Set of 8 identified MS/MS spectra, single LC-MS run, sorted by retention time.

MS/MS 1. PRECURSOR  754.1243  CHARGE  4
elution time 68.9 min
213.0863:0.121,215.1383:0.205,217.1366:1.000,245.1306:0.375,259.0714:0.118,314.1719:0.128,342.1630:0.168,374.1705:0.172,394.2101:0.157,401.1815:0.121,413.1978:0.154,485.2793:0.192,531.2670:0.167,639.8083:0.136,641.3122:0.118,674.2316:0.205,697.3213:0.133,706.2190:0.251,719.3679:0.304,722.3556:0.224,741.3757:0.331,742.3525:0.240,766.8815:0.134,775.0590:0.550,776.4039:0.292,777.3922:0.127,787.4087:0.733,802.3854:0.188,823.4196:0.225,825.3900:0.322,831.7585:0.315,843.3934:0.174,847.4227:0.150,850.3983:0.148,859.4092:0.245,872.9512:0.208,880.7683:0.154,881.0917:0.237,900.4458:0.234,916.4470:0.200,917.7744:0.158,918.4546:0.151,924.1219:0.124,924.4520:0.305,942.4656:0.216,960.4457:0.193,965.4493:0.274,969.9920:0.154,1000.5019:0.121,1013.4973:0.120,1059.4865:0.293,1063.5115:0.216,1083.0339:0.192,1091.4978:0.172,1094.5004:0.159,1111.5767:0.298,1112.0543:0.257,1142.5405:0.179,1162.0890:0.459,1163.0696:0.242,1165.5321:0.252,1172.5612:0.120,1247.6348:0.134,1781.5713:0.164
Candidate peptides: {"MLEM(+15.99)GITGPEGHVLSRPEELEAEAVFR": "90%"}
Peak identities: 766.88 -> y13++ | 823.42 -> y14++ +L | 872.95 -> y15++ +V | 969.99 -> y17++ +GH | 1083.03 -> y19++ +PE | 722.36 -> y19+++ | 1111.58 -> y20++ +G | 741.38 -> y20+++ | 1162.09 -> y21++ +T | 775.06 -> y21+++ | 831.76 -> y23+++ +GI | 880.77 -> y24+++ +M(+15.99) | 245.13 -> b2+ +ML | 374.17 -> b3+ +E | 217.14 -> a2+

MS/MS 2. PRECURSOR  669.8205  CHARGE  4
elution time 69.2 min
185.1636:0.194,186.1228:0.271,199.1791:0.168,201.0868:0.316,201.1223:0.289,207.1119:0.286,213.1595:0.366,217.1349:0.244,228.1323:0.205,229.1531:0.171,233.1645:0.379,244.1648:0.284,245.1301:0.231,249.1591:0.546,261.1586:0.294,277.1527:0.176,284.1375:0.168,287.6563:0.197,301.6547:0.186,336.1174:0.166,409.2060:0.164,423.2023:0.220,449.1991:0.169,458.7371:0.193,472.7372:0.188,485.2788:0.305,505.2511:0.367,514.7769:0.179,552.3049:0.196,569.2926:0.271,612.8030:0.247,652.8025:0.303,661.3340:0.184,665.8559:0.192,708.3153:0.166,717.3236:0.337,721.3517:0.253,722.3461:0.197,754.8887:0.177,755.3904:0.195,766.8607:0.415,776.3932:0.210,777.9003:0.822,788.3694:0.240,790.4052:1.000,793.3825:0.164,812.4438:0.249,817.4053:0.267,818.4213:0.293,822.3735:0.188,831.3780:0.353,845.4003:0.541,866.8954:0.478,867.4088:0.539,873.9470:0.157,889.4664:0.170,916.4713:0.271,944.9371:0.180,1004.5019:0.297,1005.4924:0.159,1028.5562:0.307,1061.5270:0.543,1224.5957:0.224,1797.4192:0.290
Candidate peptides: {"GRQYPWGVAEVENGEHCDFTILR": "90%"}
Peak identities: 1004.50 -> y8+ | 652.80 -> y11++ +NGE | 717.32 -> y12++ +E | 766.86 -> y13++ +V | 831.38 -> y14++ +E | 866.90 -> y15++ +A | 944.94 -> y17++ +GV | 505.25 -> b4+ | 301.65 -> b5++ +P | 788.37 -> b6+ +W | 845.40 -> b7+ +G | 423.20 -> b7++ | 472.74 -> b8++ +V | 708.32 -> y12-H2O++ | 822.37 -> y14-H2O++ | 817.41 -> a7+ | 228.13 -> int. GVA
Likely co-fragmented peptide: LYGDVPFIEER (2+), giving 277.15 -> b2+ | 449.20 -> b4+ | 790.41 -> y6+ | 889.47 -> y7+ | 1061.53 -> y9+

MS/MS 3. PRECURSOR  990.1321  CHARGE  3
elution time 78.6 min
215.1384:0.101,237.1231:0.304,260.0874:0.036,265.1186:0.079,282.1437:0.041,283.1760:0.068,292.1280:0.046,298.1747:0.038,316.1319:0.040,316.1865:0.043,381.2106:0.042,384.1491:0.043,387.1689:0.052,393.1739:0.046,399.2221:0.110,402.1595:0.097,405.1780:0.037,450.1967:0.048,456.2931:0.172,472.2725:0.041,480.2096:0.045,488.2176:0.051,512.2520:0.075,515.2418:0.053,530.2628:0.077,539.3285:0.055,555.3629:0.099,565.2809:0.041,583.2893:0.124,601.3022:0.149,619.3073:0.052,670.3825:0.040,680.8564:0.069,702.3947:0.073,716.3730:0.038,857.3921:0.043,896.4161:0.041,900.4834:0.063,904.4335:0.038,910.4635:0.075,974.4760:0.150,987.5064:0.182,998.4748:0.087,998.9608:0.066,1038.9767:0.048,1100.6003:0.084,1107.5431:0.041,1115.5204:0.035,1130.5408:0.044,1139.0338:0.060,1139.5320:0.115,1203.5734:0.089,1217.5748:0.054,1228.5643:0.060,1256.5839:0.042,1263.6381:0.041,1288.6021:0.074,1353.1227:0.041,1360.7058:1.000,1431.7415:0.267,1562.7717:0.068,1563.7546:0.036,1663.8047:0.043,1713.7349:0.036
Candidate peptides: {"TYQGLESLEEVCVYHSGVPIFHEGM(+15.99)K": "90%"}
Peak identities: 480.21 -> y4+ | 974.48 -> y8+ | 1217.57 -> y11+ +SGV | 1038.98 -> y18++ | 1139.03 -> y20++ +SL | 1203.57 -> y21++ +E | 1288.60 -> y23++ +GL | 265.12 -> b2+ +TY | 393.17 -> b3+ +Q | 450.20 -> b4+ +G | 1130.54 -> y20-NH3++ | 237.12 -> a2+ | 1139.53 -> y20++ iso1
Likely co-fragmented peptide: TLTTMAPYLSTEDVPLAR (2+), giving 215.14 -> b2+ | 316.19 -> b3+ | 456.29 -> y4+ | 555.36 -> y5+ | 619.31 -> b6+ | 670.38 -> y6+ | 987.51 -> y9+ | 1360.71 -> y12+ | 1431.74 -> y13+

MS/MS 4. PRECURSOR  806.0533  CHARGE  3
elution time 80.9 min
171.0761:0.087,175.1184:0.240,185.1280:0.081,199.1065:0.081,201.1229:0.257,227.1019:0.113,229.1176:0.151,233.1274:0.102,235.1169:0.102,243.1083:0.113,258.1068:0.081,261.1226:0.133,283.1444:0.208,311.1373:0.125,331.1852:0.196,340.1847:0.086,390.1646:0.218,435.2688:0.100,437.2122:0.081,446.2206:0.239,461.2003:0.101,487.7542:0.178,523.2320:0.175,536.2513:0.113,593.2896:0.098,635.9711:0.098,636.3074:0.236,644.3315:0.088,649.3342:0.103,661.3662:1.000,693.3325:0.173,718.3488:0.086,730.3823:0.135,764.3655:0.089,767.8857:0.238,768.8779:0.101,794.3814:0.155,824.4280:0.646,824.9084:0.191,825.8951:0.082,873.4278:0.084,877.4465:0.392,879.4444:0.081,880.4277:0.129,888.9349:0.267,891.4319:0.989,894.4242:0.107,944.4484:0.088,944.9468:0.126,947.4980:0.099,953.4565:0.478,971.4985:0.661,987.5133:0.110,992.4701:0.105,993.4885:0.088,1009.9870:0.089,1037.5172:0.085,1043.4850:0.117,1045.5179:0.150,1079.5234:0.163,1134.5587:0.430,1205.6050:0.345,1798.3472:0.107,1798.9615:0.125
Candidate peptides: {"DILKEMFPYEASTPTGISASCR": "99%"}
Peak identities: 175.12 -> y1+ +R | 523.23 -> y5+ | 636.31 -> y6+ +I | 693.33 -> y7+ +G | 794.38 -> y8+ +T | 891.43 -> y9+ +P | 446.22 -> y9++ | 229.12 -> b2+ +DI | 730.38 -> b6+ | 877.45 -> b7+ +F | 487.75 -> b8++ +P | 873.43 -> y9-H2O+ | 437.21 -> y9-H2O++ | 201.12 -> a2+ | 390.16 -> int. PYE | 461.20 -> int. PYEA | 536.25 -> int. KEMF
Likely co-fragmented peptide: EGIHAQQKEPM(+15.99)IGVNQELAYFYPELFR (4+), giving 435.27 -> y3+ | 661.37 -> y5+ | 764.37 -> b7+ | 824.43 -> y6+ | 971.50 -> y7+ | 1134.56 -> y8+

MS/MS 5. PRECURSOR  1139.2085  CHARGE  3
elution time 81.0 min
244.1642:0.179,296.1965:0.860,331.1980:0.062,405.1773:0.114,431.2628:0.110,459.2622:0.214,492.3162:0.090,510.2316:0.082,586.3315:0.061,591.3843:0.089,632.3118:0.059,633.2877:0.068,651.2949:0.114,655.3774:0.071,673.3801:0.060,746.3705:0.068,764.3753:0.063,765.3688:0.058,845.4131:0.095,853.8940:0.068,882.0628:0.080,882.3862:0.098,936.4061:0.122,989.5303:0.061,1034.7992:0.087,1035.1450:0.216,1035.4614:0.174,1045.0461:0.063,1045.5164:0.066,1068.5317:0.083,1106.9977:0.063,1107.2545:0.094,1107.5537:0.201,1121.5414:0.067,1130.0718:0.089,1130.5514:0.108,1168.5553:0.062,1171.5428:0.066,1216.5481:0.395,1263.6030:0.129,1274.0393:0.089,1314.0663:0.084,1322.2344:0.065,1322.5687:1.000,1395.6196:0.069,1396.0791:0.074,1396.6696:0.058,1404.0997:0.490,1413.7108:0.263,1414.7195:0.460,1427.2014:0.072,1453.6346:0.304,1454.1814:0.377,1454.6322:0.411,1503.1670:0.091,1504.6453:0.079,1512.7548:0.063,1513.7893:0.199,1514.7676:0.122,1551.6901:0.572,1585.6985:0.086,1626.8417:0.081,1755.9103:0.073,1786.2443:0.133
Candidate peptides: {"LTVPVVYPDGTEQYFGSPSDMASTAENIRDR": "90%"}
Peak identities: 673.38 -> y5+ | 1263.60 -> y11+ | 632.31 -> y11++ | 853.89 -> y16++ | 1216.55 -> y22++ | 1274.04 -> y23++ +D | 1322.57 -> y24++ +P | 1404.10 -> y25++ +Y | 1453.63 -> y26++ +V | 1503.17 -> y27++ +V | 1551.69 -> y28++ +P | 1034.80 -> y28+++ | 1314.07 -> y24-NH3++ | 296.20 -> b3-H2O+ | 492.32 -> b5-H2O+ | 591.38 -> b6-H2O+

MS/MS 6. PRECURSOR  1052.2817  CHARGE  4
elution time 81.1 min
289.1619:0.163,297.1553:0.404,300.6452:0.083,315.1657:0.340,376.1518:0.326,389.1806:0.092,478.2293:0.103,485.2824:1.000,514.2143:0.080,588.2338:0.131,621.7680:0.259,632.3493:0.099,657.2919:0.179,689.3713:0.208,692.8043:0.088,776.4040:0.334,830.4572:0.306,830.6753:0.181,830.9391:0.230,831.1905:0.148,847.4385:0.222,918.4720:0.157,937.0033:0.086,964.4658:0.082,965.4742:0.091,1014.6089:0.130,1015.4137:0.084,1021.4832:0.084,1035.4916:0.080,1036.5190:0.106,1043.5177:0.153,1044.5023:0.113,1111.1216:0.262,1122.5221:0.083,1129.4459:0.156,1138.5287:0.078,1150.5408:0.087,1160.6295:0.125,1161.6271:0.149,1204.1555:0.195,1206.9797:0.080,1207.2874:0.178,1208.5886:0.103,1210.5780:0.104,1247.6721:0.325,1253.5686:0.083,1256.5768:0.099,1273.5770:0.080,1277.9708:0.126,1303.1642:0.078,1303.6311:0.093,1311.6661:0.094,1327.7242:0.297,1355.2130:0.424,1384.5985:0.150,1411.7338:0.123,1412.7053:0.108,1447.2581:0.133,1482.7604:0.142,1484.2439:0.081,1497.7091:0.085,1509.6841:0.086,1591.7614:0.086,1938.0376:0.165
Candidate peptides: {"VM(+15.99)EPDPNSENIAAISQSSVGSDLFVFKPSEPRPLYIQK": "90%"}
Peak identities: 1014.61 -> y8+ | 1327.72 -> y11+ +PSE | 1111.12 -> y19++ | 1160.63 -> y20++ +V | 1204.16 -> y21++ +S | 1247.67 -> y22++ +S | 1355.21 -> y24++ +SQ | 1411.73 -> y25++ +I | 1447.26 -> y26++ +A | 1206.98 -> y33+++ | 376.15 -> b3+ +VM(+15.99)E | 588.23 -> b5+ +PD | 1015.41 -> b9+ | 1129.45 -> b10+ +N | 1384.60 -> b13+ +IAA | 1497.71 -> b14+ +I | 1303.16 -> y23-NH3++

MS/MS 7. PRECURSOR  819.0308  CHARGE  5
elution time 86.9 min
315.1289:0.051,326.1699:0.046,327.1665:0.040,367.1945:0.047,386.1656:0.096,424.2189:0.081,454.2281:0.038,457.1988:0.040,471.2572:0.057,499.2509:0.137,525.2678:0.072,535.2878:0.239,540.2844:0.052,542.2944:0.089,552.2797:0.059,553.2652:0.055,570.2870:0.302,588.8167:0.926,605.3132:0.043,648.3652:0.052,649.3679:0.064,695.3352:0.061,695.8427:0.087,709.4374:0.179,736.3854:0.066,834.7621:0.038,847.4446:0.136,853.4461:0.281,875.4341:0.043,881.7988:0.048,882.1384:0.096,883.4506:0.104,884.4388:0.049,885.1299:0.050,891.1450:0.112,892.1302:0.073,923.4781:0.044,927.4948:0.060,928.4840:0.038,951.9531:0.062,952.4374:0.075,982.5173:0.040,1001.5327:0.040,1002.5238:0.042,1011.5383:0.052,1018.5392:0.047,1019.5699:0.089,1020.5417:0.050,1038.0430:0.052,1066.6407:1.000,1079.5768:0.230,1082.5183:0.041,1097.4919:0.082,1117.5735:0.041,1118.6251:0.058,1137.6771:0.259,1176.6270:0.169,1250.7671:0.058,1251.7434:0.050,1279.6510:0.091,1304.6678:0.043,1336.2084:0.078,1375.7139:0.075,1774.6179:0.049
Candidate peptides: {"TEGSSLRDLLHSGPGKLPQTPLDTGIPFPPVFSTSSAGVK": "90%"}
Peak identities: 736.39 -> y8+ | 883.45 -> y9+ +F | 982.52 -> y10+ +V | 1079.58 -> y11+ +P | 540.28 -> y11++ | 1176.63 -> y12+ +P | 588.82 -> y12++ | 605.31 -> b11++ | 923.48 -> b18++ | 1038.04 -> b20++ +QT | 1279.65 -> b25++ | 853.45 -> b25+++ | 1336.21 -> b26++ +I | 891.15 -> b26+++ | 1375.71 -> b27-H2O++ | 326.17 -> int. PLD | 327.17 -> int. PQT | 424.22 -> int. PQTP
Likely co-fragmented peptide: AGEQLAPFLPQLVPR (2+), giving 386.17 -> b4+ | 499.25 -> b5+ | 570.29 -> b6+ | 709.44 -> y6+ | 927.49 -> b9+ | 1066.64 -> y9+ | 1137.68 -> y10+ | 1250.77 -> y11+

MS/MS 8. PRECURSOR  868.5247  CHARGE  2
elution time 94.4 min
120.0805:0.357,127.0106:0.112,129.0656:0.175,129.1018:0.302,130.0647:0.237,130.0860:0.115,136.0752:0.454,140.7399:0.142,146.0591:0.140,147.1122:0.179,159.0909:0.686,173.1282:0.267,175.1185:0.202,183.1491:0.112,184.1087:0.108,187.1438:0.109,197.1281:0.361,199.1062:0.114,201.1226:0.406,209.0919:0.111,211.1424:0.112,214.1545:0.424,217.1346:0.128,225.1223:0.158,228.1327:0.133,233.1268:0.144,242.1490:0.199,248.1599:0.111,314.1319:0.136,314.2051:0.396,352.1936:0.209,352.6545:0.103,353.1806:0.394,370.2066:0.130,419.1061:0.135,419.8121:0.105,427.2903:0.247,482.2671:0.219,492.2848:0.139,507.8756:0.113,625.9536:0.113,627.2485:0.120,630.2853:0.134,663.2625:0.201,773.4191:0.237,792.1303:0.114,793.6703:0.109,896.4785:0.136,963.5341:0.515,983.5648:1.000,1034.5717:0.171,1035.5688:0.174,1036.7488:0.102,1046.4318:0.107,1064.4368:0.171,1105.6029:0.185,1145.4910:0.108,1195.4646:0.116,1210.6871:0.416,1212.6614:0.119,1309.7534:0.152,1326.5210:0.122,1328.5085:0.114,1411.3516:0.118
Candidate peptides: {"TVLLVGGLPLPPQLYR": "90%"}
Peak identities: 175.12 -> y1+ +R | 773.42 -> y6+ | 983.56 -> y8+ +PL | 492.28 -> y8++ | 1210.69 -> y11+ +GGL | 1309.75 -> y12+ +V | 201.12 -> b2+ +TV | 314.21 -> b3+ +L | 427.29 -> b4+ +L | 173.13 -> a2+ | 228.13 -> int. GGL | 136.08 -> imm(Y)

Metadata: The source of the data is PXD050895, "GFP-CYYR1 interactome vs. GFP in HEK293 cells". Species of origin: Homo sapiens. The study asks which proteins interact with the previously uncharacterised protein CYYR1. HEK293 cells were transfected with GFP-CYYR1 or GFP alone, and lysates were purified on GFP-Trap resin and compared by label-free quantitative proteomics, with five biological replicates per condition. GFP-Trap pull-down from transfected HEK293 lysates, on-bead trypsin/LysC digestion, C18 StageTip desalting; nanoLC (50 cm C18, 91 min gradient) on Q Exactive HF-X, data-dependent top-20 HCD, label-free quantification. Sample details: strain: HEK293; material: cell lysate; extract: GFP-Trap affinity pull-down. Digest: trypsin. These are HCD spectra acquired on Q Exactive HF-X.